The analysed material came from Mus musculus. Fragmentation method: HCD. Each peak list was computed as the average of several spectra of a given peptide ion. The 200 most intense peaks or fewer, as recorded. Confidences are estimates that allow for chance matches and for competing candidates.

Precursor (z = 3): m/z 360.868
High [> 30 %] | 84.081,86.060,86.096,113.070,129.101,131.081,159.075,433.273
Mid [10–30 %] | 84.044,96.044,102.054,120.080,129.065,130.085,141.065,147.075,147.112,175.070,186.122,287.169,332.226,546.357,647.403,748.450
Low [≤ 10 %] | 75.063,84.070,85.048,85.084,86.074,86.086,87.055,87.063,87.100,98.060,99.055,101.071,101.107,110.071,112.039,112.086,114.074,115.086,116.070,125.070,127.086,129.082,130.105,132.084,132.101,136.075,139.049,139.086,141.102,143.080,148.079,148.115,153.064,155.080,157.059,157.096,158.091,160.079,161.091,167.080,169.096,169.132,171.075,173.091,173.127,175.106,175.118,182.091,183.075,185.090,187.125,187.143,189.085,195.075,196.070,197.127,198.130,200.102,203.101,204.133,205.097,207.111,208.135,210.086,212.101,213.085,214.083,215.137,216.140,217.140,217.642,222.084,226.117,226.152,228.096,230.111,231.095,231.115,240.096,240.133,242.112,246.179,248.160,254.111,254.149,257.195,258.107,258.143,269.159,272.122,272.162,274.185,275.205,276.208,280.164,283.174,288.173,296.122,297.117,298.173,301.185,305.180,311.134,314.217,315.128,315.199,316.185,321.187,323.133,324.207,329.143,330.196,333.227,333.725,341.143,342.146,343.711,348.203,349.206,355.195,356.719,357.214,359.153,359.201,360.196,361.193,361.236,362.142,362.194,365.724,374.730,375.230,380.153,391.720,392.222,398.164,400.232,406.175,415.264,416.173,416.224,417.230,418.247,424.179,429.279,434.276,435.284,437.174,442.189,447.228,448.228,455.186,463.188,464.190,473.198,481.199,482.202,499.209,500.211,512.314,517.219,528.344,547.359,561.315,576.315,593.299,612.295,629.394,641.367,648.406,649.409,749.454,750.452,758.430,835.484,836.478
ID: GTSSTTITGKK
Reliability: almost certain
Lower-ranked matches: none in contention
Modifications: none | Matched intensity: 53% | Cleavages seen: 9 of 10 | Protein match: Plasminogen (Plg, P20918) | Species: Mus musculus | Residues the ladder does not order: G1-T2
Assigned peaks:
mz,ion
147.112,y1
275.205,y2
332.226,y3
433.273,y4
217.140,y4++
546.357,y5
647.403,y6
324.207,y6++
748.450,y7
374.730,y7++
835.484,y8
418.247,y8++
159.075,b2
129.101,y1-H2O
130.085,y1-NH3
257.195,y2-H2O
314.217,y3-H2O
315.199,y3-NH3
415.264,y4-H2O
208.135,y4-H2O++
528.344,y5-H2O
629.394,y6-H2O
365.724,y7-H2O++
141.065,b2-H2O
228.096,b3-H2O
315.128,b4-H2O
416.173,b5-H2O
517.219,b6-H2O
131.081,a2
254.149,internal-ITG-H2O
269.159,internal-TGK-H2O
272.162,internal-ITG
287.169,internal-TGK
298.173,internal-TTI-H2O
316.185,internal-TTI
417.230,internal-TTIT
84.081,imm. K-NH3
86.096,imm. L/I
101.107,imm. K
85.084,imm. K-NH3 iso1
87.100,imm. L/I iso1
130.105,y1-H2O iso1
132.084,a2 iso1
148.115,y1 iso1
160.079,b2 iso1
217.642,y4++ iso1
276.208,y2 iso1
288.173,internal-TGK iso1
333.227,y3 iso1
375.230,y7++ iso1
434.276,y4 iso1
435.284,y4 iso2
547.359,y5 iso1
648.406,y6 iso1
649.409,y6 iso2
749.454,y7 iso1
750.452,y7 iso2
836.478,y8 iso1